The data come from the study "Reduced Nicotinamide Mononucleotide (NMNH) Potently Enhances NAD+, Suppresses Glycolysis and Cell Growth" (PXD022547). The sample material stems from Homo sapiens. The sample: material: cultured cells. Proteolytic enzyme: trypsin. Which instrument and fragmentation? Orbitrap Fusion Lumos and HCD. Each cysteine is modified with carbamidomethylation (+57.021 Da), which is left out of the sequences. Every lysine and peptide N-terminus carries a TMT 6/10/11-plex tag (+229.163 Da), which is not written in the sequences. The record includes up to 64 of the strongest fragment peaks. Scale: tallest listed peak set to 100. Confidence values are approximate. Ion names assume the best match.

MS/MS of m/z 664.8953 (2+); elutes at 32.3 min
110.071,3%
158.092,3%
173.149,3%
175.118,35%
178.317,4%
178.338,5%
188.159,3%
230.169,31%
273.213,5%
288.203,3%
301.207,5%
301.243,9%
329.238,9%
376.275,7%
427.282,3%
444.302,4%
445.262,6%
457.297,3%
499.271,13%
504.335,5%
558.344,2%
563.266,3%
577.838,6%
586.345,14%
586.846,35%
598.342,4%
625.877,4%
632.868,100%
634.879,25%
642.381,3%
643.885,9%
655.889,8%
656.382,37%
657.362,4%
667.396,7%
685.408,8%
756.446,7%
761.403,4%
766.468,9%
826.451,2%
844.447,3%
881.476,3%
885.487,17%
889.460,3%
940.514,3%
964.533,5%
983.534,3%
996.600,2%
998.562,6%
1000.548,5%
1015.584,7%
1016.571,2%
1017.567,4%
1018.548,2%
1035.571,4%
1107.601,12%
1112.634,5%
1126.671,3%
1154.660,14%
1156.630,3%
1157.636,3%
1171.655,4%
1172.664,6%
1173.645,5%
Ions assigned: 175.118 -> y1, 444.302 -> y3, 1000.548 -> y8, 329.238 -> b1, 457.297 -> b2, 586.345 -> b3, 685.408 -> b4, 756.446 -> b5, 885.487 -> b6, 998.562 -> b7, 1154.660 -> b8, 577.838 -> b8^2, 158.092 -> y1-NH3, 427.282 -> y3-NH3, 983.534 -> y8-NH3, 667.396 -> b4-H2O, 301.243 -> a1, 558.344 -> a3, 1126.671 -> a8, 655.889 -> parent-H2O^2, 656.382 -> parent-NH3^2, 230.169 -> whole tag
First choice: VQEVAELRR
Match probability: 99%
Modified residues: only the fixed ones; Chemical formula: C54[13C]4H102N17[15N]O17; Precursor error: -1.1 ppm; Matched intensity: 41%; Cleavages seen: 8 of 8; From protein: CAP-Gly domain-containing linker protein 1 (CLIP1, P30622); Taxon: Homo sapiens; Observed mass: 1327.776 Da